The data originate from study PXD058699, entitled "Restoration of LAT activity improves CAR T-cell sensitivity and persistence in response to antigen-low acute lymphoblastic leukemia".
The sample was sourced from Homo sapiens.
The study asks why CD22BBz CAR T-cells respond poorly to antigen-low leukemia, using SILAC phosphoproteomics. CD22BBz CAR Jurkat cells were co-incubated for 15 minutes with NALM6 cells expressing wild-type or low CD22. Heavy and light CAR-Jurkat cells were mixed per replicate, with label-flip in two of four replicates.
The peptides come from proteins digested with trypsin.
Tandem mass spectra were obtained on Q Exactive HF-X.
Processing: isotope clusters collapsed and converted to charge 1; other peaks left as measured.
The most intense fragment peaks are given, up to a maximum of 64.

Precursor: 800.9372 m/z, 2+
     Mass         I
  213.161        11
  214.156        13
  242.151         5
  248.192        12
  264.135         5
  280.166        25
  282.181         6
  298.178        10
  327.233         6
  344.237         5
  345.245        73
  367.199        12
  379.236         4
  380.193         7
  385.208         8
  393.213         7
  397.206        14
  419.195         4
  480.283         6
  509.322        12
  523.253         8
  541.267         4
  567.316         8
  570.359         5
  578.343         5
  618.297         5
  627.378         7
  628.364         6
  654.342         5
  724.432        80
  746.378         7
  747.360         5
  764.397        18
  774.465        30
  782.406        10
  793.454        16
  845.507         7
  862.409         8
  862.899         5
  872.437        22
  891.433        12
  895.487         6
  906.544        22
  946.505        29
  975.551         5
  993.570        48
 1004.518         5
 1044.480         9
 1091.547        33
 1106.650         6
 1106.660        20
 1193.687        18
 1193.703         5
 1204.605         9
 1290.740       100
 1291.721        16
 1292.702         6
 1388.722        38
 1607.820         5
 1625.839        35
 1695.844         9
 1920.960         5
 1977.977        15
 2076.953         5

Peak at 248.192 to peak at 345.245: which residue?
The step is 97.053; proline (P) has residue mass 97.053 and matches it.

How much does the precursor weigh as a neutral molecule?
That works out to 1599.860 Da: (m/z − 1.00728) × 2.

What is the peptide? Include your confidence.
{"VLPSISLS(+79.97)PGPQPPK(+4.03)": "confident"}

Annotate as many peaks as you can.
213.161 [b2], 248.192 [y2], 280.166 [internal-LPS-H2O], 298.178 [internal-LPS], 327.233 [y3-H2O], 345.245 [y3], 379.236 [b4-H2O], 380.193 [internal-PGPQ], 385.208 [internal-PSIS], 570.359 [y5], 627.378 [y6], 724.432 [y7], 793.454 [y8-H3PO4], 891.433 [y8], 906.544 [y9-H3PO4], 993.570 [y10-H3PO4], 1004.518 [y9], 1091.547 [y10], 1106.650 [y11-H3PO4], 1193.687 [y12-H3PO4], 1290.740 [y13-H3PO4], 1388.722 [y13]

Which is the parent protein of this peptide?
Cell cycle checkpoint control protein RAD9A (RAD9A, Q99638), residues 321 to 335.